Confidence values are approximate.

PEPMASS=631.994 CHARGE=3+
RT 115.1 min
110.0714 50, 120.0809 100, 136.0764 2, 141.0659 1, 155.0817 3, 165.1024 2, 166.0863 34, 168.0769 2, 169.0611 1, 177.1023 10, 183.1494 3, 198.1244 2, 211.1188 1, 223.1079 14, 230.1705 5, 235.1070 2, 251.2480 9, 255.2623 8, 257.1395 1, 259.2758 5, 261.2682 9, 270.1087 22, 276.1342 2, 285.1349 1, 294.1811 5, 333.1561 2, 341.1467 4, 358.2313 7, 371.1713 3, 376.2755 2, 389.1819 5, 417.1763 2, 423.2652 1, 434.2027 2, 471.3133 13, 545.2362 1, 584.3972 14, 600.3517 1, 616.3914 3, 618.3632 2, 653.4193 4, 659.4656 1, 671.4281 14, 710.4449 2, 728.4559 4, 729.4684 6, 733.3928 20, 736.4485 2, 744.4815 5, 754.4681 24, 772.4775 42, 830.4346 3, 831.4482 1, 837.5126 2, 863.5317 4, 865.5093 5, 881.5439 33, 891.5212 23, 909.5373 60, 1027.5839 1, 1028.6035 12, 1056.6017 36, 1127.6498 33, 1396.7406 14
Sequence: [+229.1629]-QLISTHFAPGDFQGF
Probability correct: 99%
Monoisotopic mass: 1892.9624 Da
Share of listed intensity explained: 81%
Cleavages seen: 11 of 14
Protein: Basement membrane-specific heparan sulfate proteoglycan core protein (Hspg2, Q05793)
Position in protein: 1342-1356
Precursor neutral mass: 1892.960 Da
Order not shown by the fragments: P9-D11, F12-Q13
Annotated peaks:
m/z 110.07: immonium H
m/z 120.08: immonium F
m/z 155.08: internal PG
m/z 166.09: y1
m/z 223.11: y2
m/z 230.17: intact tag
m/z 257.14: internal HF-CO
m/z 270.11: internal PGD
m/z 276.13: internal FQ
m/z 285.13: internal HF
m/z 333.16: y3-H2O
m/z 341.15: internal APGD
m/z 358.23: b1
m/z 417.18: internal PGDF
m/z 471.31: b2
m/z 545.24: internal PGDFQ
m/z 584.40: b3
m/z 653.42: b4-H2O
m/z 671.43: b4
m/z 744.48: a5
m/z 754.47: b5-H2O
m/z 772.48: b5
m/z 881.54: a6
m/z 891.52: b6-H2O
m/z 909.54: b6
m/z 1028.60: a7
m/z 1056.60: b7
m/z 1127.65: b8
m/z 1396.74: b11

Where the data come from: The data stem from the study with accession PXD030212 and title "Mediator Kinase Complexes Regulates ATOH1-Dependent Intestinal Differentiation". The specimen is from Mus musculus. Organoids lysed in NTEN buffer with protease/phosphatase inhibitors; immunoprecipitation with MED1, MED12, ARID1A or IgG on Protein A/G Dynabeads; TMT isobaric labelling; MS2 acquisition on Orbitrap Exploris 480. The sample: material: small intestinal organoids. Enzyme: trypsin. MS/MS acquired on Orbitrap Exploris 480.